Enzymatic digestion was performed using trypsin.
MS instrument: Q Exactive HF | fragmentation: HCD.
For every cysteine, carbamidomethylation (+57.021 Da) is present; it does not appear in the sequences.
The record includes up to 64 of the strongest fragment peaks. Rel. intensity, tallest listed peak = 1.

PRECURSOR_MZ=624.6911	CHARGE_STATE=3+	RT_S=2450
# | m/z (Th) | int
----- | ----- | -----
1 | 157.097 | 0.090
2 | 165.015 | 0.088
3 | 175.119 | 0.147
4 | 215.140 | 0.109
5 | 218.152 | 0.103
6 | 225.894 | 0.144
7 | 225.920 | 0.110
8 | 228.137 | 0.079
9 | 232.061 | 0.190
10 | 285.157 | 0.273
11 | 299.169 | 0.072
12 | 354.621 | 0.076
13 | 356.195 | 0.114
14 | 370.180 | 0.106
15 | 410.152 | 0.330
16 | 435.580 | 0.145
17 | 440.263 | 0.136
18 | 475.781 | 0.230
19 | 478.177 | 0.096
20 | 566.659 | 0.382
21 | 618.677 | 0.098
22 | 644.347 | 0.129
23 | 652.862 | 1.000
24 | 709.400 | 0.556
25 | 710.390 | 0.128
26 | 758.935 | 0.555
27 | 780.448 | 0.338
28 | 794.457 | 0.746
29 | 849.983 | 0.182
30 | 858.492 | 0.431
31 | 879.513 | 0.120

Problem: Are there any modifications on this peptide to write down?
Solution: No.

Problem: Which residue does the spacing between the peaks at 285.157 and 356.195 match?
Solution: Spacing 71.038 -> alanine (A), residue mass 71.037.

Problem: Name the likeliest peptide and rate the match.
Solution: GVQAVLPAADRFPYVIR
Est. probability: 99%

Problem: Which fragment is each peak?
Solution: 652.862 [y11++]; 794.457 [y6]; 709.400 [y12++]; 758.935 [y13++]; 858.492 [y15++]; 285.157 [b3]; 475.781 [y7++]; 849.983 [y15-NH3++]; 175.119 [y1]; 644.347 [y11-NH3++]; 356.195 [b4]; 618.677 [parent-H2O+++]; 157.097 [b2]

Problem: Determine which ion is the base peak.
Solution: m/z 652.862 is y11++: the last 11 residues (PAADRFPYVIR), charge 2+.